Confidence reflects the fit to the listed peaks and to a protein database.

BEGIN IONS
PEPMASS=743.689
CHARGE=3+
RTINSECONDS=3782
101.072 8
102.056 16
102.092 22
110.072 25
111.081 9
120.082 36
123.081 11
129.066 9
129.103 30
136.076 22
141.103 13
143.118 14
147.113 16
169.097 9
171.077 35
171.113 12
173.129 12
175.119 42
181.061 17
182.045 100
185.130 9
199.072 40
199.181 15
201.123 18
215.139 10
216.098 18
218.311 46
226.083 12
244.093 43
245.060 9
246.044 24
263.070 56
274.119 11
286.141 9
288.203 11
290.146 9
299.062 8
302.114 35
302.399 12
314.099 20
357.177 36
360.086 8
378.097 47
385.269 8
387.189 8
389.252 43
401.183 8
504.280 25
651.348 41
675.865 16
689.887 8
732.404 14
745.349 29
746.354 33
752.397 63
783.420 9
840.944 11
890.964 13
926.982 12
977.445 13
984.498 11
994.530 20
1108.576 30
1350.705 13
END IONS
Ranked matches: {"DM(ox)DATSELK(gg)NK(gg)TFDTLR": 0.90}
Modified residues: oxidation on M2, a diglycine remnant of ubiquitin on K9 and a diglycine remnant of ubiquitin on K11 | Share of listed intensity explained: 40% | Bonds covered: 13 of 16 | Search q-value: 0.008 | Protein: ER membrane protein complex subunit 5 (MMGT1, Q8N4V1) | Residues: 69-85 | Species: Homo sapiens | Order taken from the database: D1-M2, T5-E7
Ion assignments: imm E 102.056, imm F 120.082, y1 175.119, b2-CH4SO 199.072, b2-H2O 245.060, b2 263.070, y2 288.203, b3-CH4SO 314.099, b3-H2O 360.086, b3 378.097, y3 389.252, y4 504.280, y5 651.348, y9++ 675.865, y10++ 732.404, y6 752.397, y13++ 890.964, y7 994.530, y8 1108.576, y9 1350.705

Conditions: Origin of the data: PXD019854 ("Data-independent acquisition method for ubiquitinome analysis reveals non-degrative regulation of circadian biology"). Sample origin: Homo sapiens. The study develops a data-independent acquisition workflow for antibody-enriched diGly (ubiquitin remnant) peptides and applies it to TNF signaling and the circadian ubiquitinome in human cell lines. Experimental condition: strain: U2OS; material: cells; treatment: MG132 (proteasome inhibitor); dose: 10 µM; time: 4 h; medium: DMEM with 10% fetal bovine serum; extract: diGly (K-ε-GG) antibody enrichment; fraction: pool P1. Cleavage enzyme: trypsin. How were the spectra acquired? On Q Exactive, using HCD.